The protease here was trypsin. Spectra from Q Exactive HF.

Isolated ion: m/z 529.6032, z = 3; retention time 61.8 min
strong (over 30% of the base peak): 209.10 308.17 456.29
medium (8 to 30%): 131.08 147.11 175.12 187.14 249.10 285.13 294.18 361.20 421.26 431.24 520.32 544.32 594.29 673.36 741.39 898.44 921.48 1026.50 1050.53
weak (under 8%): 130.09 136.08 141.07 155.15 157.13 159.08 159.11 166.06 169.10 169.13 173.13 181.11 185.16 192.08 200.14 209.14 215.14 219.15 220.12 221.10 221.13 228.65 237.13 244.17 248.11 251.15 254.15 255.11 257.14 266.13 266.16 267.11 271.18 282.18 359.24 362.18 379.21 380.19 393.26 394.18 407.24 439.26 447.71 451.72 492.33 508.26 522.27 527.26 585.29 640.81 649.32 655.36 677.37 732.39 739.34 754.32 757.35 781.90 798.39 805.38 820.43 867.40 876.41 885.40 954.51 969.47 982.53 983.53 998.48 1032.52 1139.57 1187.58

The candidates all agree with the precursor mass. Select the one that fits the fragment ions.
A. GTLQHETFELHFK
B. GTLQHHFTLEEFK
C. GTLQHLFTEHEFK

GTLQHETFELHFK, choice A. b and y ions matched: 11 for A, 6 for B and 6 for C.

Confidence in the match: very high, 99%
Matched peaks: 130.09: y1-NH3, 131.08: a2, 141.07: b2-H2O, 147.11: y1, 159.08: b2, 244.17: a3, 254.15: b3-H2O, 294.18: y2, 362.18: internal-ELH-H2O, 379.21: internal-LQH, 380.19: internal-ELH, 431.24: y3, 544.32: y4, 585.29: y9-H2O^2, 594.29: y9^2, 649.32: y10-H2O^2, 655.36: y5-H2O, 673.36: y5, 820.43: y6, 921.48: y7, 1032.52: y8-H2O, 1050.53: y8, 1187.58: y9
Looks chimeric with: AHVIVIGATNRPNSIDPALR [z=4] - 175.12: y1, 209.10: b2, 308.17: b3, 359.24: y3, 421.26: b4, 456.29: y4, 520.32: b5, 982.53: y9